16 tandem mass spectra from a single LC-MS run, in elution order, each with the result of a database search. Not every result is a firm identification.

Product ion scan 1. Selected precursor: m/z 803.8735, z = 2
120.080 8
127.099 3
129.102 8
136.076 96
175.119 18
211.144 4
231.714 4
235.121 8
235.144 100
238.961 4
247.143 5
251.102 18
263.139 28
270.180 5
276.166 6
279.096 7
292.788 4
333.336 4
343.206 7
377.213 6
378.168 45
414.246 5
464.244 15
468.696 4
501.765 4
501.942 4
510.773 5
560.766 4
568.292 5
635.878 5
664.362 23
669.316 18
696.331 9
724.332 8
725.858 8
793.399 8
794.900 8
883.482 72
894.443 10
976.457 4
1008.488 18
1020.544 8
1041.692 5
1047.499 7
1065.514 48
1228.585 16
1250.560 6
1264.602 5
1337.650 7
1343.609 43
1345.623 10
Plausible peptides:
  YVDYGNTESLSTTR with an M+1 precursor [99%]
Fragment assignments: [(136.08, "Imm-Y"), (175.12, "y1"), (235.14, "a2"), (251.10, "int DY-CO"), (263.14, "b2"), (276.17, "y2"), (279.10, "int DY"), (377.21, "y3"), (378.17, "b3"), (464.24, "y4"), (664.36, "y6"), (793.40, "y7"), (894.44, "y8"), (1008.49, "y9"), (1047.50, "y10-H2O"), (1065.51, "y10"), (1228.59, "y11"), (1343.61, "y12")]

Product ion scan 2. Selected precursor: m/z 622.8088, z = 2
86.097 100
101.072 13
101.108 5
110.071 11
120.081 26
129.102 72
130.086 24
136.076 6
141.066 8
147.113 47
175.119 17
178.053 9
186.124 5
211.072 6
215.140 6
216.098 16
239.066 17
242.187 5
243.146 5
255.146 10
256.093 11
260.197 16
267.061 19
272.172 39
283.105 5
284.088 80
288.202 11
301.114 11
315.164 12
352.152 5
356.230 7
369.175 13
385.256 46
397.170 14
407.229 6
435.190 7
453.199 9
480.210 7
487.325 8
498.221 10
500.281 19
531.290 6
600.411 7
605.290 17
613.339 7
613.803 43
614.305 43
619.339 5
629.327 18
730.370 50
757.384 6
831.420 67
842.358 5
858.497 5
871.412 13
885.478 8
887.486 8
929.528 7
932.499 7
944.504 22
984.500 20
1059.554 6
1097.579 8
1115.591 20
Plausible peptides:
  QD[+57.0215]LTTEDIPR [55%]
  [+57.0215]-QDLTTEDIPR [15%]
Fragment assignments, assuming the first: [(86.10, "Imm-L/I"), (101.07, "a1"), (175.12, "y1"), (215.14, "int LT"), (255.15, "y2-NH3"), (272.17, "y2"), (283.11, "b2-H2O"), (284.09, "b2-NH3"), (301.11, "b2"), (315.16, "y5^2"), (385.26, "y3"), (397.17, "b3-NH3"), (498.22, "b4-NH3"), (500.28, "y4"), (613.80, "parent-H2O^2"), (614.31, "parent-H2O^2 iso1"), (629.33, "y5"), (730.37, "y6"), (831.42, "y7"), (842.36, "b7-H2O"), (944.50, "y8")]

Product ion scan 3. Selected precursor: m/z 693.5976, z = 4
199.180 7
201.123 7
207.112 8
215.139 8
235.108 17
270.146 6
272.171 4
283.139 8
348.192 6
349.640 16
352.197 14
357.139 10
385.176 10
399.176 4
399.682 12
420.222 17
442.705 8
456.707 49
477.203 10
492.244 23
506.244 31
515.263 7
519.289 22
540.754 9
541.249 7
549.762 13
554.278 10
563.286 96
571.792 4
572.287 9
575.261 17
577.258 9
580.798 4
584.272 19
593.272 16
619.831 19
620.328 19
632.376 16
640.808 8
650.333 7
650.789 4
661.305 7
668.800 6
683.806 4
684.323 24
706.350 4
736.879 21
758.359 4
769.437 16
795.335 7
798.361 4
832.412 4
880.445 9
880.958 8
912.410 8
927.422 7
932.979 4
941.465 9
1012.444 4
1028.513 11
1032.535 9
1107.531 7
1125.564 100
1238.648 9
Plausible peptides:
  TLHGHDHNVSSISFLPSGDHLVSASR with an M+1 precursor [99%]
Fragment assignments: [(201.12, "int SI"), (207.11, "int SF-CO"), (215.14, "b2"), (235.11, "int SF"), (348.19, "int ISF"), (352.20, "b3"), (357.14, "int PSGD"), (399.68, "b7^2"), (420.22, "y4"), (456.71, "b8^2"), (506.24, "b9^2"), (519.29, "y5"), (540.75, "b10-H2O^2"), (541.25, "b10-NH3^2"), (549.76, "b10^2"), (554.28, "y11-H2O^2"), (563.29, "y11^2"), (584.27, "b11-H2O^2"), (593.27, "b11^2"), (619.83, "y12^2"), (620.33, "y18^3"), (632.38, "y6"), (640.81, "b12-H2O^2"), (661.31, "b6"), (684.32, "b13-H2O^2"), (736.88, "y14^2"), (758.36, "b14-NH3^2"), (769.44, "y7"), (798.36, "b7"), (880.45, "y17^2"), (912.41, "b8"), (941.47, "y9"), (1028.51, "y10"), (1125.56, "y11"), (1238.65, "y12")]

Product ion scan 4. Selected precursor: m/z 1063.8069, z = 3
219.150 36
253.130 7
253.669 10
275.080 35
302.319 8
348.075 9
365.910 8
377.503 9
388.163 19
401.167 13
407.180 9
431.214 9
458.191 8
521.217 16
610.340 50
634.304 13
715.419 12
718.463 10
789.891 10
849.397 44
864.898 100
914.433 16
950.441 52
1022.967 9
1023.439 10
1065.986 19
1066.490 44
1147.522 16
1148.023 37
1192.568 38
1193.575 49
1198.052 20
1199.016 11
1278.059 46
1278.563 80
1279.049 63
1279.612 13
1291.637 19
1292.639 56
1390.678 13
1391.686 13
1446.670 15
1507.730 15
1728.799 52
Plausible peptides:
  FVC[+57.0215]NIC[+57.0215]TYSSEVPADYFC[+57.0215]HLDHQGLR with an M+1 precursor [90%]
Fragment assignments: [(219.15, "a2"), (388.16, "int C[+57.0215]NI"), (407.18, "b3"), (521.22, "b4"), (610.34, "y5"), (634.30, "b5"), (864.90, "y14^2"), (914.43, "y15^2"), (1065.99, "y18^2"), (1066.49, "y18^2 iso1"), (1147.52, "y19^2"), (1148.02, "y19^2 iso1"), (1198.05, "y20^2"), (1278.06, "y21^2"), (1278.56, "y21^2 iso1"), (1728.80, "y14")]

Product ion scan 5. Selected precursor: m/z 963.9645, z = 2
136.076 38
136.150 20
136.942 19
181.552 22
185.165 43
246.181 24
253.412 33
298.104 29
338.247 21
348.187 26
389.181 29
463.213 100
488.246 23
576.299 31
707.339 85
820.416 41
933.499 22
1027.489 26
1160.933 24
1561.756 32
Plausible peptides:
  IADQC[+57.0215]SNGFILMIDNSK with an M+1 precursor [85%]
Fragment assignments: [(348.19, "y3"), (463.21, "y4"), (576.30, "y5"), (707.34, "y6"), (820.42, "y7"), (933.50, "y8")]

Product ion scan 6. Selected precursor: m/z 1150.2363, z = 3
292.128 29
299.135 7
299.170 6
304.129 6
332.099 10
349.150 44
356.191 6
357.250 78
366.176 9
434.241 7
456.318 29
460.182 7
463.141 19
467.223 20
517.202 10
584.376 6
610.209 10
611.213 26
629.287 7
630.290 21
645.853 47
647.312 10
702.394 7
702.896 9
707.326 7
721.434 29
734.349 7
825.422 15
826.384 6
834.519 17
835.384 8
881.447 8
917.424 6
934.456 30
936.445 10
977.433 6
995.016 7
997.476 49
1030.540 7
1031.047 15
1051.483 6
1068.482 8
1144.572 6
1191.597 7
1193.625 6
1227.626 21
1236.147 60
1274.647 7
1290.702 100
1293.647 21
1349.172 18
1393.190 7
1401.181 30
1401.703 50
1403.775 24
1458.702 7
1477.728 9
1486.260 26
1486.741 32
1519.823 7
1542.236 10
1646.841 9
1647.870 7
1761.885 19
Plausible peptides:
  GQYQGLSQDPNSLANLDQDLPNNMIHQVPIK with an M+1 precursor [98%]
Fragment assignments: [(292.13, "int QY"), (299.14, "int PNS"), (299.17, "int QGL"), (349.15, "b3"), (357.25, "y3"), (456.32, "y4"), (460.18, "b4-NH3"), (517.20, "b5-NH3"), (584.38, "y5"), (630.29, "b6-NH3"), (645.85, "y11^2"), (647.31, "b6"), (702.39, "y12^2"), (702.90, "y12^2 iso1"), (707.33, "int PNNMIH"), (721.43, "y6"), (734.35, "b7"), (834.52, "y7"), (881.45, "y15^2"), (977.43, "b9"), (995.02, "y17^2"), (1030.54, "y18^2"), (1031.05, "y18^2 iso1"), (1193.63, "y10"), (1227.63, "y22-NH3^2"), (1236.15, "y22^2"), (1290.70, "y11"), (1293.65, "y23^2"), (1349.17, "y24-NH3^2"), (1401.18, "y25^2"), (1403.78, "y12"), (1477.73, "y27-NH3^2"), (1486.26, "y27^2"), (1646.84, "y14"), (1761.89, "y15")]

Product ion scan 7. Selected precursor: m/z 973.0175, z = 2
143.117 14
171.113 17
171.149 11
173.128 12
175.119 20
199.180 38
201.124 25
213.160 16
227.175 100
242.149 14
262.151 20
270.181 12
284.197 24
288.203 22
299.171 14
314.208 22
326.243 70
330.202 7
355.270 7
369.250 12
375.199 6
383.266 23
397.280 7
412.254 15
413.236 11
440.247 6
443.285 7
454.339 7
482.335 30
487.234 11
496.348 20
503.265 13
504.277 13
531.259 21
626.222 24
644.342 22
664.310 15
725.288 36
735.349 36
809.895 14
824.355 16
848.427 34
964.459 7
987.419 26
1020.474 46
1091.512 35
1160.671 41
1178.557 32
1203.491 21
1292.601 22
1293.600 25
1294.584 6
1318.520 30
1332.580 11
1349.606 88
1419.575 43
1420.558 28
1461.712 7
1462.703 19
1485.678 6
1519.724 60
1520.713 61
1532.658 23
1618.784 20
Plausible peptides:
  ILVVGLGNSAGDIAC[+57.0215]ELSR with an M+1 precursor [99%]
Fragment assignments: [(143.12, "int GL-CO"), (171.11, "int GL"), (173.13, "int LS-CO"), (175.12, "y1"), (199.18, "a2"), (201.12, "int LS"), (213.16, "int LV"), (227.18, "b2"), (262.15, "y2"), (270.18, "int VGL"), (326.24, "b3"), (369.25, "int LVVG"), (454.34, "a5"), (482.34, "b5"), (504.28, "y4"), (664.31, "y5"), (735.35, "y6"), (809.90, "y16^2"), (848.43, "y7"), (1020.47, "y9"), (1091.51, "y10"), (1178.56, "y11"), (1292.60, "y12"), (1293.60, "y12 iso1"), (1332.58, "y13-NH3"), (1349.61, "y13"), (1462.70, "y14"), (1519.72, "y15"), (1618.78, "y16")]

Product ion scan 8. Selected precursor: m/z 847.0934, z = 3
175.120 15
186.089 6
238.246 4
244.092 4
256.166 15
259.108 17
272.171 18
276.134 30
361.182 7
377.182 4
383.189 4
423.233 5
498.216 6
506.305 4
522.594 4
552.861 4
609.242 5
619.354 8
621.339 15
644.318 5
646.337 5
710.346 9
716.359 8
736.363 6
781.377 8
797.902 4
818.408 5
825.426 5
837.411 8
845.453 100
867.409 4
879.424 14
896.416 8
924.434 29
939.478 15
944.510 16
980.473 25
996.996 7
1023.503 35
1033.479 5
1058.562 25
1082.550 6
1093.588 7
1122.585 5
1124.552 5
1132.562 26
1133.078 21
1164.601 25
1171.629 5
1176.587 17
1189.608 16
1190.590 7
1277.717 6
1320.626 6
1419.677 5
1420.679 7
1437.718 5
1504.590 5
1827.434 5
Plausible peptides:
  FQTGLDLEFNK[+57.0215]MNVPESFLPR [65%]
Fragment assignments: [(175.12, "y1"), (259.11, "b2-NH3"), (272.17, "y2"), (276.13, "b2"), (377.18, "b3"), (423.23, "y7^2"), (619.35, "y5"), (736.36, "y12-NH3^2"), (818.41, "y13^2"), (845.45, "y7"), (939.48, "y15^2"), (944.51, "y8"), (997.00, "y16^2"), (1033.48, "b9-H2O"), (1058.56, "y9"), (1132.56, "y19^2"), (1189.61, "y10")]

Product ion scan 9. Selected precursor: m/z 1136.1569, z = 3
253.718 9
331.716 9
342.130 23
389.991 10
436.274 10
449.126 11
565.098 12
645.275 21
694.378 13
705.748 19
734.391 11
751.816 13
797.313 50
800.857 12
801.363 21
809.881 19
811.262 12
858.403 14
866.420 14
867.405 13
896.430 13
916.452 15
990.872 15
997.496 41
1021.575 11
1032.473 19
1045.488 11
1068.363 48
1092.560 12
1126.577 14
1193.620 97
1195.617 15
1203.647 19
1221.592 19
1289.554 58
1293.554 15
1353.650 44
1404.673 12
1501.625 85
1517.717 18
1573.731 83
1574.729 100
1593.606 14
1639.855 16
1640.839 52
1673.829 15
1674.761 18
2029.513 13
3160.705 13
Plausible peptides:
  DRDDNEC[+57.0215]YPEDLAVLVPDPC[+57.0215]PETTYYMK with an M+1 precursor [60%]
Fragment assignments: [(342.13, "int PED"), (645.28, "y10^2"), (797.31, "b13^2"), (800.86, "y13^2"), (801.36, "y13^2 iso1"), (1032.47, "y8"), (1068.36, "b8"), (1289.55, "y10"), (1501.63, "y12"), (1593.61, "b13")]

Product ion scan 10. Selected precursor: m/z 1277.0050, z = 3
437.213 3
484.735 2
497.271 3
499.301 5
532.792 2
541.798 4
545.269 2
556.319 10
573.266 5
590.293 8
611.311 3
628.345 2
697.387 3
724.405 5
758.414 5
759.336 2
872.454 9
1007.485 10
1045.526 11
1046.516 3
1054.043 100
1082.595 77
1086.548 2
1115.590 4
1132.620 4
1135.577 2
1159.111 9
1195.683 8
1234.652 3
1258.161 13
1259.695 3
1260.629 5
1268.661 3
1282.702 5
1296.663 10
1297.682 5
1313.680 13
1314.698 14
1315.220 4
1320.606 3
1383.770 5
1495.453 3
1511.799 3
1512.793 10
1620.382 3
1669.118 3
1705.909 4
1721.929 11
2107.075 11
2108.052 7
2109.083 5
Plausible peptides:
  NSFGLAPASQLNLPTPLPPNQSAETSLPLNTTGPVQR with an M+1 precursor [90%]
Fragment assignments: [(437.21, "int PPNQ"), (497.27, "int PASQL"), (499.30, "y4"), (532.79, "y10-H2O^2"), (541.80, "y10^2"), (556.32, "y5"), (573.27, "b6-NH3"), (590.29, "b6"), (611.31, "int PASQLN"), (758.41, "y7"), (872.45, "y8"), (1045.53, "y20-NH3^2"), (1054.04, "y20^2"), (1082.60, "y10"), (1086.55, "b11"), (1159.11, "y22^2"), (1195.68, "y11"), (1258.16, "y24^2"), (1282.70, "y12"), (1296.66, "b13-NH3"), (1313.68, "b13"), (1314.70, "y25^2"), (1383.77, "y13"), (1511.80, "b15"), (1512.79, "y14"), (1721.93, "b17"), (2107.08, "y20")]

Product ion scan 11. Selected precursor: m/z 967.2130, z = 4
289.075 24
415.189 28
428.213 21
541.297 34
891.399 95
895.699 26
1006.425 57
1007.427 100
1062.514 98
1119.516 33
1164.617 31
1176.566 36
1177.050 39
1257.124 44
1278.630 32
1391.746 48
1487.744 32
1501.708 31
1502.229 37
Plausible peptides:
  NVNSVGYKPDYAGFEVPDRFVVGYALDYNEYFR with an M+2 precursor [80%]
  N[+0.9840]VNSVGYKPDYAGFEVPDRFVVGYALDYNEYFR with an M+1 precursor [5%]
Fragment assignments, assuming the first: [(415.19, "b4"), (891.40, "y6"), (1006.43, "y7"), (1007.43, "y7 iso1"), (1062.51, "y17^2"), (1119.52, "y8"), (1176.57, "y19^2"), (1278.63, "y21^2"), (1501.71, "y25^2")]

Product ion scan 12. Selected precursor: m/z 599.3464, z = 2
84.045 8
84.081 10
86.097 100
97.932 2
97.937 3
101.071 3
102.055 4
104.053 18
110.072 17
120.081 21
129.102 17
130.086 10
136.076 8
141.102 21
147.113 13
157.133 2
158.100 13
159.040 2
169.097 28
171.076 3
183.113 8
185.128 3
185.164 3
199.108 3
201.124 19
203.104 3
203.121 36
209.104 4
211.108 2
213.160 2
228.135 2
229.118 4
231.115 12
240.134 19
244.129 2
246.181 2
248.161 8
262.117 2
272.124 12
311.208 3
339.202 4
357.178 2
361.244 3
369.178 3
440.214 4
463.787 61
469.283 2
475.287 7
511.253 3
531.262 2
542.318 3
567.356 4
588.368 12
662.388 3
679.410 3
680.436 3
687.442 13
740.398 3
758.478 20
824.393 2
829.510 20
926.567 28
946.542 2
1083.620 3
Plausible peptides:
  [+43.0058]-DLPAAVLNLTK [85%]
Fragment assignments: [(84.08, "Imm-K-NH3"), (86.10, "Imm-L/I"), (129.10, "y1-H2O"), (130.09, "y1-NH3"), (141.10, "int PA-CO"), (147.11, "y1"), (159.04, "b1"), (169.10, "int PA"), (185.16, "int VL-CO"), (213.16, "int VL"), (228.14, "int LN"), (240.13, "int PAA"), (244.13, "a2"), (248.16, "y2"), (272.12, "b2"), (339.20, "int PAAV"), (361.24, "y3"), (369.18, "b3"), (440.21, "b4"), (463.79, "y9^2"), (475.29, "y4"), (511.25, "b5"), (588.37, "y5"), (687.44, "y6"), (758.48, "y7"), (829.51, "y8"), (926.57, "y9")]

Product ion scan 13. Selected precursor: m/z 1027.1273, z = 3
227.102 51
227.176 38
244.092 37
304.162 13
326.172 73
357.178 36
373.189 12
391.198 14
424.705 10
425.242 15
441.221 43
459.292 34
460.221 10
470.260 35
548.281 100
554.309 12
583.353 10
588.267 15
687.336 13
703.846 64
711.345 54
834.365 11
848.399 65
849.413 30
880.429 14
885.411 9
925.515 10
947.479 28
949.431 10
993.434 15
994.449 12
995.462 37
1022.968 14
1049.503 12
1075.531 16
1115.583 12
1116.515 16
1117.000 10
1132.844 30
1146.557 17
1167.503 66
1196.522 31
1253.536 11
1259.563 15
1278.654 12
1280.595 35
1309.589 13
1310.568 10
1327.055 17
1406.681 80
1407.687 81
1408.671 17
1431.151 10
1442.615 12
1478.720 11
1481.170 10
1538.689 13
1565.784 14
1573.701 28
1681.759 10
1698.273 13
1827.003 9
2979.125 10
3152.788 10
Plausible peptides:
  VPEVFDC[+57.0215]WFESGSMPYAQVHYPFER with an M+2 precursor [99%]
Fragment assignments: [(304.16, "y2"), (326.17, "b3"), (424.71, "y6^2"), (425.24, "b4"), (460.22, "int PYAQ"), (548.28, "y4"), (588.27, "int PEVFD"), (687.34, "b6"), (703.85, "y11^2"), (711.35, "y5"), (848.40, "y6"), (947.48, "y7"), (949.43, "y16^2"), (993.43, "y24^3"), (1022.97, "y17^2"), (1075.53, "y8"), (1146.56, "y9"), (1253.54, "y20^2"), (1327.06, "y21^2"), (1406.68, "y11"), (1407.69, "y11 iso1"), (1681.76, "y14")]

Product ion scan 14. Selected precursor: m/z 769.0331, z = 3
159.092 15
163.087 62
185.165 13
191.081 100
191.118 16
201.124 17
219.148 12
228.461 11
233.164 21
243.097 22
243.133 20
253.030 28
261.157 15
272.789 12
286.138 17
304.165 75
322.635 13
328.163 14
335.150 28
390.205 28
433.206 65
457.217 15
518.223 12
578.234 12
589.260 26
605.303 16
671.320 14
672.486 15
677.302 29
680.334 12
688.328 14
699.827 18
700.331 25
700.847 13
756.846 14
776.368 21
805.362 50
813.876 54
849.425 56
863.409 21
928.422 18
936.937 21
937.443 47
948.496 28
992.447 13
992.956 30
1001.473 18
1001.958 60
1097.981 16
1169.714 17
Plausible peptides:
  [+43.0058]-FIEFVNNGPSPFHVVNEC[+57.0215]R [85%]
Fragment assignments: [(163.09, "a1"), (191.08, "b1"), (243.13, "int IE"), (304.17, "b2"), (328.16, "int VNN"), (335.15, "y2"), (433.21, "b3"), (457.22, "y7^2"), (578.23, "y4"), (671.32, "y11^2"), (677.30, "y5"), (699.83, "y12^2"), (700.33, "y12^2 iso1"), (756.85, "y13^2"), (776.37, "y6"), (805.36, "y14-NH3^2"), (813.88, "y14^2"), (863.41, "y15^2"), (928.42, "y16-NH3^2"), (936.94, "y16^2"), (992.45, "y17-H2O^2"), (992.96, "y17-NH3^2"), (1001.47, "y17^2")]

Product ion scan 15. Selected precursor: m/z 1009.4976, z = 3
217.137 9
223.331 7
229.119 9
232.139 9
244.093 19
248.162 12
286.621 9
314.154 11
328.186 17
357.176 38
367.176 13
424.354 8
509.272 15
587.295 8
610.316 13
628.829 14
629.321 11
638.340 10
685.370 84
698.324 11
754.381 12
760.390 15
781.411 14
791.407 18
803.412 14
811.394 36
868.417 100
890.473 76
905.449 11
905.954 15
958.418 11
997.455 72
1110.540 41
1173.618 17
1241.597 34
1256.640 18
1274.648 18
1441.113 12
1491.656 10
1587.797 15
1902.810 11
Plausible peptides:
  VPLFGFTGAPWTLM[+15.9949]SYMIEGGGSTNFTK with an M+1 precursor [75%]
  VPLFGFTGAPWTLMSYM[+15.9949]IEGGGSTNFTK with an M+1 precursor [10%]
Fragment assignments, assuming the first: [(244.09, "int EGG"), (248.16, "y2"), (357.18, "int IEGG"), (509.27, "y4"), (610.32, "y5"), (754.38, "y7"), (811.39, "y8"), (868.42, "y9"), (890.47, "b9"), (997.46, "y10"), (1110.54, "y11"), (1173.62, "b11"), (1241.60, "y12"), (1256.64, "b12-H2O"), (1274.65, "b12"), (1491.66, "y14")]

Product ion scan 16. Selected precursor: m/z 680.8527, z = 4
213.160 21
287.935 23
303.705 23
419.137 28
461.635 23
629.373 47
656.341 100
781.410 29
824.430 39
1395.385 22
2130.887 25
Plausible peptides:
  ILFATDDFFAVAENLLNPAPPEWK with an M+2 precursor [60%]
Fragment assignments: [(656.34, "y5"), (824.43, "y7")]

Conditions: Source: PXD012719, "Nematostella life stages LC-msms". The material is from Nematostella vectensis. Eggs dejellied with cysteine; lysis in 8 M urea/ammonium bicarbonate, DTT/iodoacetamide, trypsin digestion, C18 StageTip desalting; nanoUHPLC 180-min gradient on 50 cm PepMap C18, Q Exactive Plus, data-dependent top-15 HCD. Proteins were subjected to digestion with trypsin. Note that fragmentation was by HCD.